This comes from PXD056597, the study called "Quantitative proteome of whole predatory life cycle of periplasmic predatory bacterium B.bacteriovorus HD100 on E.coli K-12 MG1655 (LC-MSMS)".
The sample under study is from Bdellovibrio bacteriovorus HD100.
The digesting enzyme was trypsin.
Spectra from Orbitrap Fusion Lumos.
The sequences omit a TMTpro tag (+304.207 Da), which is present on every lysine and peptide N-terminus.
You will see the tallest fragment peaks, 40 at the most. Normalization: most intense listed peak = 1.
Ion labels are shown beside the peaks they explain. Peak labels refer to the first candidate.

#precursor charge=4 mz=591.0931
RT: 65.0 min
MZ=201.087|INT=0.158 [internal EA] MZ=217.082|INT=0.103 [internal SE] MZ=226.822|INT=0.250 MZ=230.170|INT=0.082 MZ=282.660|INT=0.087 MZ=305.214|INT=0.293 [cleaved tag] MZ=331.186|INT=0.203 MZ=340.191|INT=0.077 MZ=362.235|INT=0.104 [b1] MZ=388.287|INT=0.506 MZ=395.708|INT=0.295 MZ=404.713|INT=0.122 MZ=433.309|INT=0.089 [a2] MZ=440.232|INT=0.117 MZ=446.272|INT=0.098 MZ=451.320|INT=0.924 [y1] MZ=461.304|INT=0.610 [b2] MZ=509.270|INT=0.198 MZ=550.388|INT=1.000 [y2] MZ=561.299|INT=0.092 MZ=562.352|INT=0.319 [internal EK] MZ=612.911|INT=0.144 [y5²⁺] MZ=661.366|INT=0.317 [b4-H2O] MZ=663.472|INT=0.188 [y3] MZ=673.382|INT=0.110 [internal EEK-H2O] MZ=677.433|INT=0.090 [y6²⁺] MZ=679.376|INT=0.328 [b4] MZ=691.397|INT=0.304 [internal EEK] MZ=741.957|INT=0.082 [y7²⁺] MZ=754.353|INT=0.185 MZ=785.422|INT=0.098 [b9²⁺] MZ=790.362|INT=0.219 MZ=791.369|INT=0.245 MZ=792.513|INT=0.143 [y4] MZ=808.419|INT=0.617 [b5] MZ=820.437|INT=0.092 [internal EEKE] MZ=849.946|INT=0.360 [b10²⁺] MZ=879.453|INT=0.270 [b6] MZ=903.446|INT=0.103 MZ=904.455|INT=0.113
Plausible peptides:
1. GVMSEAEEKELVK | confident, 99%
Modifications: only the fixed ones
Calculated monoisotopic mass: 2360.3443 Da
Mass error: -0.4 ppm
Backbone bonds with an ion: 11 of 12
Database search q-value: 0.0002
Protein: Glutamine--fructose-6-phosphate aminotransferase [isomerizing] (glmS, Q6MHW0)
Protein's organism: Bdellovibrio bacteriovorus
Probable co-eluting peptide: M(ox)GMNIINDDITGR (3+, m/z 590.63): 446.27 (y4) | 509.27 (b2) | 561.30 (y5) | 754.35 (b4) | 903.45 (y8)